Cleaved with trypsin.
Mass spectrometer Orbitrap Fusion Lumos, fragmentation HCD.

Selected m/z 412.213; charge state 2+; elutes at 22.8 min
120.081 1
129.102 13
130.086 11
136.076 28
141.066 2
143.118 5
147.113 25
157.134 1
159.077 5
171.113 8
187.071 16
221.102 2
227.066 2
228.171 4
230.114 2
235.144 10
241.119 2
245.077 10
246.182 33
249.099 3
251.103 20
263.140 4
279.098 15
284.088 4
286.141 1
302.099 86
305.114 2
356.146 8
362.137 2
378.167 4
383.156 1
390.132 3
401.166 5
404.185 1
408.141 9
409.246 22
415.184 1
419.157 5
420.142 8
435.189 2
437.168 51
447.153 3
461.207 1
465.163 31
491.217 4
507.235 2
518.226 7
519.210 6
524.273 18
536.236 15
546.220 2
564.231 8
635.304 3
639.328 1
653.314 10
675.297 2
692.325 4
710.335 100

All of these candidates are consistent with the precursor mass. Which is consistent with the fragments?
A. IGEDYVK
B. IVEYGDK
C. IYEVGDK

The peptide is IGEDYVK (A).

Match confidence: firm, 99%
Peak annotations: [(147.113, "y1"), (246.182, "y2"), (409.246, "y3"), (524.273, "y4"), (653.314, "y5"), (710.335, "y6"), (171.113, "b2"), (415.184, "b4"), (129.102, "y1-H2O"), (130.086, "y1-NH3"), (228.171, "y2-H2O"), (635.304, "y5-H2O"), (692.325, "y6-H2O"), (143.118, "a2"), (159.077, "int(GE-CO)"), (187.071, "int(GE)"), (227.066, "int(ED-H2O)"), (235.144, "int(YV-CO)"), (245.077, "int(ED)"), (251.103, "int(DY-CO)"), (263.140, "int(YV)"), (279.098, "int(DY)"), (284.088, "int(GED-H2O)"), (302.099, "int(GED)"), (378.167, "int(DYV)"), (390.132, "int(EDY-H2O)"), (408.141, "int(EDY)"), (465.163, "int(GEDY)"), (136.076, "imm. Y")]